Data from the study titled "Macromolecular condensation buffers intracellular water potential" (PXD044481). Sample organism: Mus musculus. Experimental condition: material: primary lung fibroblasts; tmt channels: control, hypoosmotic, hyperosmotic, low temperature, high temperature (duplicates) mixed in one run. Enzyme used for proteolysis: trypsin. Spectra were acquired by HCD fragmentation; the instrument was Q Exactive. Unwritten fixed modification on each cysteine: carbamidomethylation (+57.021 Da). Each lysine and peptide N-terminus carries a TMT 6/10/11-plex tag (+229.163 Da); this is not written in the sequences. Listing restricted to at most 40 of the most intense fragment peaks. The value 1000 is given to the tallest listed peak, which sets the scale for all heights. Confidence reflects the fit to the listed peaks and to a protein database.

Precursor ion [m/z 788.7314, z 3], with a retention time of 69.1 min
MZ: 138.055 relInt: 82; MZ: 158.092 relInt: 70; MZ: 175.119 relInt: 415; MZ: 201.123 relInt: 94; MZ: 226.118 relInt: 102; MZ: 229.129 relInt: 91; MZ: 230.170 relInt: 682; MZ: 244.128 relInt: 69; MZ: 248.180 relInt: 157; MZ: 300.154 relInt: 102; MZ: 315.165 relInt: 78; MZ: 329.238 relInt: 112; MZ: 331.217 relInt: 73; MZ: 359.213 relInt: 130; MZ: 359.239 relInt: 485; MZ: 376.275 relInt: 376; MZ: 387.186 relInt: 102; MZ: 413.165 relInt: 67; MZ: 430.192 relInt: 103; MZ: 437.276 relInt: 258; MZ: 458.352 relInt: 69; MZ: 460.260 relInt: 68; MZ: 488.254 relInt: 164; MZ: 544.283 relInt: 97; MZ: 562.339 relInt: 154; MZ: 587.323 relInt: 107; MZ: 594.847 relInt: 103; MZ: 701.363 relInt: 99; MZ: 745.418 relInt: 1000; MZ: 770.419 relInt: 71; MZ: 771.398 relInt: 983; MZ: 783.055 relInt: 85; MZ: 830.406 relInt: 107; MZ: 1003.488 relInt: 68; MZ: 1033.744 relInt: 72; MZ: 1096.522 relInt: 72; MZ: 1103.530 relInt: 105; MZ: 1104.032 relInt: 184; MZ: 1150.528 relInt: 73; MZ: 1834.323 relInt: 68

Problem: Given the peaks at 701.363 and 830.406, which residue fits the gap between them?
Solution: The gap equals 129.043 and corresponds to glutamate (E), which has a residue mass of 129.043.

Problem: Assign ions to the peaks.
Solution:
230.170  intact tag
331.217  a1
359.213  b1
376.275  y1
387.186  GESL internal
437.276  y5++
460.260  a2
488.254  b2
587.323  b3
594.847  y8++
701.363  b4
783.055  p-NH3+++
830.406  b5
1003.488  y15++

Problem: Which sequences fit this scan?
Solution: EEVNECGESLDRNNLK (confident, 99%)

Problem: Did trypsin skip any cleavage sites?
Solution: 1 missed: after R12.

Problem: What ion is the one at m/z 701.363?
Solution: The peak at m/z 701.363 is b4: the first 4 residues (EEVN), charge 1+.

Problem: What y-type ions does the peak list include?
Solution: y1, y5, y8 and y15.

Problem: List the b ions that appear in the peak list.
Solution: b1, b2, b3, b4 and b5.